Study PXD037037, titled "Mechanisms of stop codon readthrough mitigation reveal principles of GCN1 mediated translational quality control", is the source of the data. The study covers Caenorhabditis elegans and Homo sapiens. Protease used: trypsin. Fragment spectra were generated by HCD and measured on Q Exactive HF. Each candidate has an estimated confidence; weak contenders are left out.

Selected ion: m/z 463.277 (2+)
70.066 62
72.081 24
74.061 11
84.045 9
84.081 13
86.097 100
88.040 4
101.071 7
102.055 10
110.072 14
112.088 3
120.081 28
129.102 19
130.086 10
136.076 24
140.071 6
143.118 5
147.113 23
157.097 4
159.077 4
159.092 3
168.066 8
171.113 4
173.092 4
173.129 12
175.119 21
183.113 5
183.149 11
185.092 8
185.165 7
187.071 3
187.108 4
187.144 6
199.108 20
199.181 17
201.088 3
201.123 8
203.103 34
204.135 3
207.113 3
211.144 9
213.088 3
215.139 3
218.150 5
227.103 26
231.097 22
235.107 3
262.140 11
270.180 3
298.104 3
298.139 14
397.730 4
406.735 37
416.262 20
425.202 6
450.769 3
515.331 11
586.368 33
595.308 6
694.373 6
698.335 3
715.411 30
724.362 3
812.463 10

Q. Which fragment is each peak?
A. [(175.119, "y1 +R"), (416.262, "y4 +GAI"), (515.331, "y5 +V"), (586.368, "y6 +A"), (715.411, "y7 +E"), (812.463, "y8 +P"), (406.735, "y8^2"), (211.144, "b2 +LP"), (397.730, "y8-18^2"), (183.149, "a2"), (129.102, "internal VG-28"), (143.118, "internal AV-28"), (157.097, "internal VG"), (171.113, "internal AV"), (173.092, "internal EA-28"), (199.108, "internal PE-28"), (201.088, "internal EA"), (227.103, "internal PE"), (298.139, "internal PEA"), (70.066, "immonium P"), (72.081, "immonium V"), (84.045, "immonium E-18"), (86.097, "immonium L/I"), (102.055, "immonium E"), (112.088, "immonium R-17")]

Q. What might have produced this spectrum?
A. LPEAVGAIR (99%)

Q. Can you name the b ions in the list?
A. b2.

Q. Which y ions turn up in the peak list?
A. y1, y4, y5, y6, y7 and y8.

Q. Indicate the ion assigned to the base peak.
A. Peak at m/z 86.097, assigned immonium L/I: the immonium ion of leucine or isoleucine.

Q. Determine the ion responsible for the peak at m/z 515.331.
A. The ion y5 gives the peak at m/z 515.331; it corresponds to the last 5 residues (VGAIR), charge 1+.